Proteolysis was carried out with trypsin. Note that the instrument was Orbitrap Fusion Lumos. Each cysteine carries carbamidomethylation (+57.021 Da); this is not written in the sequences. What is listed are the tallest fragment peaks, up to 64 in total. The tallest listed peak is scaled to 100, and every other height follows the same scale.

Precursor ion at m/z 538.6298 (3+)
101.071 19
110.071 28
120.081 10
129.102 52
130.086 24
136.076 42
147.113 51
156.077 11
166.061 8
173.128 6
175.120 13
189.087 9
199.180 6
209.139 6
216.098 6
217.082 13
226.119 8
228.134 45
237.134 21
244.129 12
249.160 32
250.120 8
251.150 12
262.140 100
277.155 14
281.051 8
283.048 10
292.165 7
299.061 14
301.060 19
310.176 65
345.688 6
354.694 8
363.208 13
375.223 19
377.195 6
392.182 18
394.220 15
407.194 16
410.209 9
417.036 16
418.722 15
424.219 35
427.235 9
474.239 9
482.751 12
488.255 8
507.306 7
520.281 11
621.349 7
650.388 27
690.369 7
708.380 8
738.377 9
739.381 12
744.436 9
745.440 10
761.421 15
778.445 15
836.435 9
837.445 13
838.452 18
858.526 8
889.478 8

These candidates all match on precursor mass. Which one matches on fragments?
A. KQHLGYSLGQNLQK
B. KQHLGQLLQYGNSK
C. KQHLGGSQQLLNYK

C, that is, KQHLGGSQQLLNYK. In terms of matched b and y ions, the counts are 3 for A, 3 for B and 13 for C.

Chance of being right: 99%
Ion assignments:
- 147.113: y1+
- 310.176: y2+
- 424.219: y3+
- 650.388: y5+
- 778.445: y6+
- 394.220: b3+
- 507.306: b4+
- 621.349: b6+
- 708.380: b7+
- 354.694: b7++
- 836.435: b8+
- 418.722: b8++
- 482.751: b9++
- 129.102: y1-H2O+
- 130.086: y1-NH3+
- 292.165: y2-H2O+
- 407.194: y3-NH3+
- 520.281: y4-NH3+
- 761.421: y6-NH3+
- 889.478: y7-NH3+
- 120.081: b2-H2O++
- 377.195: b3-NH3+
- 690.369: b7-H2O+
- 345.688: b7-H2O++
- 410.209: b8-NH3++
- 474.239: b9-NH3++
- 216.098: internal SQ
- 228.134: internal LN
- 251.150: internal HL
- 101.071: Imm-Q
- 110.071: Imm-H
- 136.076: Imm-Y